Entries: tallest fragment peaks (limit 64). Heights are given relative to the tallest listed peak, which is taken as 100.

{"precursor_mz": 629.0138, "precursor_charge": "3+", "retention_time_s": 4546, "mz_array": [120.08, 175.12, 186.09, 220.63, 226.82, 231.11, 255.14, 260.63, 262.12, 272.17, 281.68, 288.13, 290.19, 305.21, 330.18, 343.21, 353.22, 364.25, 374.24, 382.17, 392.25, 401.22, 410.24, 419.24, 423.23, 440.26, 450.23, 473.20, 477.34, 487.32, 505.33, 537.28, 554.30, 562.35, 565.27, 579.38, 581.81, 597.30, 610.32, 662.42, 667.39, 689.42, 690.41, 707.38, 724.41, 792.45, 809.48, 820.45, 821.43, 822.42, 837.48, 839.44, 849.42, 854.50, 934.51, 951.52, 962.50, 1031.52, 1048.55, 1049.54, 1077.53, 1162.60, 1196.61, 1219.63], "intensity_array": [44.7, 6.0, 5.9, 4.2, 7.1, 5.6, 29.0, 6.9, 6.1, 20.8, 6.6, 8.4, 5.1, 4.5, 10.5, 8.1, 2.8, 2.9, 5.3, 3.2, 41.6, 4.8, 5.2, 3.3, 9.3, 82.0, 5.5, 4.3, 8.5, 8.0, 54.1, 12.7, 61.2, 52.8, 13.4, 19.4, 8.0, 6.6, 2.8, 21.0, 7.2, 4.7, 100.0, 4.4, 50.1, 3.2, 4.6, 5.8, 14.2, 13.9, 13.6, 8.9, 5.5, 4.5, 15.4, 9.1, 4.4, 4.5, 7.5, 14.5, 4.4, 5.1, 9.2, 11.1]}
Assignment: (tmtpro)-SLGQFNLD(-h2o)GINPAPR
Probability correct: 80%
Competing matches: none close
Observed mass: 1884.020 Da
Ions assigned: 120.08 (immonium F), 175.12 (y1), 186.09 (int GQ), 220.63 (y4 2+), 255.14 (y2-NH3), 262.12 (int FN), 272.17 (y2), 305.21 (tag ion), 343.21 (y3), 364.25 (a1), 382.17 (int NLD(-h2o)G), 392.25 (b1), 423.23 (y4-NH3), 440.26 (y4), 477.34 (a2), 487.32 (b2-H2O), 505.33 (b2), 537.28 (y5-NH3), 554.30 (y5), 562.35 (b3), 662.42 (a4), 667.39 (y6), 690.41 (b4), 707.38 (y7-NH3), 724.41 (y7), 809.48 (a5), 820.45 (b5-NH3), 821.43 (y8), 837.48 (b5), 934.51 (y9), 951.52 (b6), 1031.52 (y10-NH3), 1048.55 (y10)

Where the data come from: Proteins were digested with trypsin. Analysis was carried out on Orbitrap Fusion Lumos.